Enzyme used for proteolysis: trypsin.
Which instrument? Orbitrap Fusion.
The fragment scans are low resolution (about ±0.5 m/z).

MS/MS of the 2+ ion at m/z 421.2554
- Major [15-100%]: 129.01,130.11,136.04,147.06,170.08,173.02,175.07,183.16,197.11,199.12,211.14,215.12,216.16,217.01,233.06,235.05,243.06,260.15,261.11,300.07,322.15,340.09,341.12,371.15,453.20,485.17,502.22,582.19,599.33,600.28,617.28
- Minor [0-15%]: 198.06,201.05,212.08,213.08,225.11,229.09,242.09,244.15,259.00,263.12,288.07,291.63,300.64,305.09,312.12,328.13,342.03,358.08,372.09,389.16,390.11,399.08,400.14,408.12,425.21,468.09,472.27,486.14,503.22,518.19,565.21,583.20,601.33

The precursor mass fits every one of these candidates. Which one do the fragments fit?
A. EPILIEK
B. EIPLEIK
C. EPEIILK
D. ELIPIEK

EIPLEIK, option B.

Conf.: firm, 99%
Annotated peaks: y1 (147.06) | y2 (260.15) | y3 (389.16) | y4 (502.22) | y5 (599.33) | b2 (243.06) | b3 (340.09) | b4 (453.20) | b5 (582.19) | y1-H2O (129.01) | y2-H2O (242.09) | b2-H2O (225.11) | b3-H2O (322.15) | a2 (215.12) | a3 (312.12) | a4 (425.21) | b5 iso1 (583.20)